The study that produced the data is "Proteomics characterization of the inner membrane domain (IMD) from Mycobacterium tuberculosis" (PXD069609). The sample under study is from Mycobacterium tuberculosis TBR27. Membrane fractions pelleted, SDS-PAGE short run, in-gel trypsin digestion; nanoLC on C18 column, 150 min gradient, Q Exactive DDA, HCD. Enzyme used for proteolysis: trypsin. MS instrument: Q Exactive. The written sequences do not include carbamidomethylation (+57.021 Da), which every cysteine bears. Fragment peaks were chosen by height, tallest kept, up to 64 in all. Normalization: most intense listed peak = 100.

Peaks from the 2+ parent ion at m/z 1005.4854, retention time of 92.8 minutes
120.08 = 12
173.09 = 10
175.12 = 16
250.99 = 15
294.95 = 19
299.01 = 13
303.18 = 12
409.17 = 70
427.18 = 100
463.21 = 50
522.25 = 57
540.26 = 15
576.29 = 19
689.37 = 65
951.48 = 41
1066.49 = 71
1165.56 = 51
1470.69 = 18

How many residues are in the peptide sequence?
Residue count: 17.

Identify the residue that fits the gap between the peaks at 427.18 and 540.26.
Measured gap 113.08 versus residue mass 113.08: a match to leucine or isoleucine (L/I).

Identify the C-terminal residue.
Arginine (R)

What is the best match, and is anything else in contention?
[Gln->pyro-Glu]-QVDTLGTFVDFDLLCQR - confident

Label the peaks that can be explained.
immonium F: 120.08
y1: 175.12
y2: 303.18
b4-H2O: 409.17
b4: 427.18
y3: 463.21
b5-H2O: 522.25
b5: 540.26
y4: 576.29
y5: 689.37
y7: 951.48
y8: 1066.49
y9: 1165.56
y12: 1470.69